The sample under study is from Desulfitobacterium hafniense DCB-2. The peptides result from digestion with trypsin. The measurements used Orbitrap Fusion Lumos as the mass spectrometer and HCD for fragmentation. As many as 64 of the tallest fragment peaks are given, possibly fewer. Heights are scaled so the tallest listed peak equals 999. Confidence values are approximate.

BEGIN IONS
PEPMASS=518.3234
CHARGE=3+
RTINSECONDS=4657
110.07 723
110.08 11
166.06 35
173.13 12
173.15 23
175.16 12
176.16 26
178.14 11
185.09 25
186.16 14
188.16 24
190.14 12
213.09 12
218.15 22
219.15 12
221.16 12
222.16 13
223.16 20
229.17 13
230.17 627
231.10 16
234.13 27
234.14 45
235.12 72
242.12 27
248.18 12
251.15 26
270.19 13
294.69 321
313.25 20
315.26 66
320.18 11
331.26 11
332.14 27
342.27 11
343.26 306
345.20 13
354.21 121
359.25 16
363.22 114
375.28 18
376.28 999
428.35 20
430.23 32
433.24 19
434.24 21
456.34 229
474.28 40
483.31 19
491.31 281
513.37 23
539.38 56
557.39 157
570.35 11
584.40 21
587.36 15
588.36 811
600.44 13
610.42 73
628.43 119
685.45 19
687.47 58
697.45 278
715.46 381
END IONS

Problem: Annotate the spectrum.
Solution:
* 110.07 = Imm-H
* 185.09 = int PD-CO
* 213.09 = int PD
* 223.16 = int IH-CO
* 230.17 = whole tag
* 235.12 = int HP
* 251.15 = int IH
* 294.69 = y3++
* 315.26 = a1
* 343.26 = b1
* 354.21 = y4-H2O++
* 359.25 = y1-NH3
* 363.22 = y4++
* 376.28 = y1
* 428.35 = a2
* 456.34 = b2
* 474.28 = y2-NH3
* 483.31 = b7++
* 491.31 = y2
* 539.38 = b3-H2O
* 557.39 = b3
* 570.35 = y3-H2O
* 588.36 = y3
* 600.44 = a4
* 610.42 = b4-H2O
* 628.43 = b4
* 687.47 = a5
* 697.45 = b5-H2O
* 715.46 = b5

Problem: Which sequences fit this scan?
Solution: [TMT6plex]-IITASIHPDK[TMT6plex], probability 99%

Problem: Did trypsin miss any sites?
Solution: None present.

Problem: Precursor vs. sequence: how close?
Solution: The m/z should be 518.3203 in theory, so the error is +6.0 ppm.

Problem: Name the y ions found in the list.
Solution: y1, y2, y3 and y4.